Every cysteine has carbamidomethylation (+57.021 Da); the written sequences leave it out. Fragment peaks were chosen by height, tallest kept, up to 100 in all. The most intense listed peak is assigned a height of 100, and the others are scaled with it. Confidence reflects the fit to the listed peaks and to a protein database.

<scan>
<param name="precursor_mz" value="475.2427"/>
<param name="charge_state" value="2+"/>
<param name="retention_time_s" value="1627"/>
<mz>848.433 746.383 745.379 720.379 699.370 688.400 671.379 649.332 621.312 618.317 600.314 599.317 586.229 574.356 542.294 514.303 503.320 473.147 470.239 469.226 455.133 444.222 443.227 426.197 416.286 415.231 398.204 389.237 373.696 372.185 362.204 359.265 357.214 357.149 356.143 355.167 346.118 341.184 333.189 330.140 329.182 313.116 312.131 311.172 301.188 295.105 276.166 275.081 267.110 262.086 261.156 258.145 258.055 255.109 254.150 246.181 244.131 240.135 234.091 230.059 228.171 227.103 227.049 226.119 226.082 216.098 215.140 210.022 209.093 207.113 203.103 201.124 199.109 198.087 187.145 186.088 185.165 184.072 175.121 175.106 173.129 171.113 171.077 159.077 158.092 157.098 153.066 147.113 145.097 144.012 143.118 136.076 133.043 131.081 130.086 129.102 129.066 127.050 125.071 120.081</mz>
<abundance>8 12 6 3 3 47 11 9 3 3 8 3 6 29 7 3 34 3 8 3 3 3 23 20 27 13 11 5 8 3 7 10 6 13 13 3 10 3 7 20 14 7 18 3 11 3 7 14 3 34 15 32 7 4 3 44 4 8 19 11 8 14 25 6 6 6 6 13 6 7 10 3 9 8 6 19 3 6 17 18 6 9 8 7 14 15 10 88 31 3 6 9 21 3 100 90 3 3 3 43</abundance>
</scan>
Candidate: TCNASGLVK (secure, 99%)
PTMs: only the fixed ones | Chemical formula: C38H68N12O14S | Monoisotopic mass: 948.4699 Da | Precursor error: +1.0 ppm | Share of listed intensity explained: 50% | Backbone bonds with an ion: 8 of 8 | Protein's organism: Treponema denticola | Order not shown by the fragments: none
Ions assigned: 129.102 = y1-H2O+ | 130.086 = y1-NH3+ | 133.043 = immonium C(cam) | 147.113 = y1+ | 198.087 = internal ASG-H2O | 216.098 = internal ASG | 228.171 = y2-H2O+ | 234.091 = a2+ | 240.135 = internal SGL-H2O | 246.181 = y2+ | 258.145 = internal SGL | 262.086 = b2+ | 329.182 = internal ASGL | 330.140 = internal NASG | 346.118 = internal CNA | 357.214 = internal SGLV | 359.265 = y3+ | 416.286 = y4+ | 503.320 = y5+ | 574.356 = y6+ | 671.379 = y7-NH3+ | 688.400 = y7+ | 848.433 = y8+

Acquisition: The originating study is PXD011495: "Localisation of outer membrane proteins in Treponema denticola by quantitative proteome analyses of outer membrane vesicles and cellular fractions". Organism of origin: Treponema denticola ATCC 35405. Sample details: strain: ATCC 35405. Digestion was done with trypsin. Instrument = Q Exactive; fragmentation = HCD.